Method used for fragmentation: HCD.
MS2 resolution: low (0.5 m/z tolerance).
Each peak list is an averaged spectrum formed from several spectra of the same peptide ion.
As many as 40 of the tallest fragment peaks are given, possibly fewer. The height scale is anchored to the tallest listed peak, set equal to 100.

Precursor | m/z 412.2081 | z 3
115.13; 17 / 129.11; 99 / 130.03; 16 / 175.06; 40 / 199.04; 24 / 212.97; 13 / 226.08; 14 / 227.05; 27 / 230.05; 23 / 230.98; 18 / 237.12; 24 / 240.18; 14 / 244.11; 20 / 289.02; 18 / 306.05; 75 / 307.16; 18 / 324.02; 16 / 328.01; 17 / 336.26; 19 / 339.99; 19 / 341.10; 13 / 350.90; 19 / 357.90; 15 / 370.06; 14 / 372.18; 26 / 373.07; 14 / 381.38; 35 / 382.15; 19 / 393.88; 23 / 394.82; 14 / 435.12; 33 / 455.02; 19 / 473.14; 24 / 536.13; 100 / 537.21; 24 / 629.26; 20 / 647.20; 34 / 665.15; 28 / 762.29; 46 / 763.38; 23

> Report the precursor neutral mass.
By the relation M = (m/z − 1.00728) × 3, M is 1233.602 Da.

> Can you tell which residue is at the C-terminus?
Arginine, R.

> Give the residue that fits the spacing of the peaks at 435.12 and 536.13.
Difference 101.01, in line with threonine (T) (residue mass 101.05).

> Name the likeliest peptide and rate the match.
TKKDPETEMR
Match probability: 0.99

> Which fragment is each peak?
  536.13 y4
  306.05 y2
  762.29 y6
  175.06 y1
  381.38 y6++
  435.12 y3
  665.15 y5
  537.21 y4 isotope
  237.12 b4++
  473.14 b4
  230.05 b2
  763.38 y6 isotope
  289.02 y2-NH3

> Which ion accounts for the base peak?
The ion at m/z 536.13 is y4, corresponding to the last 4 residues (TEMR), charge 1+.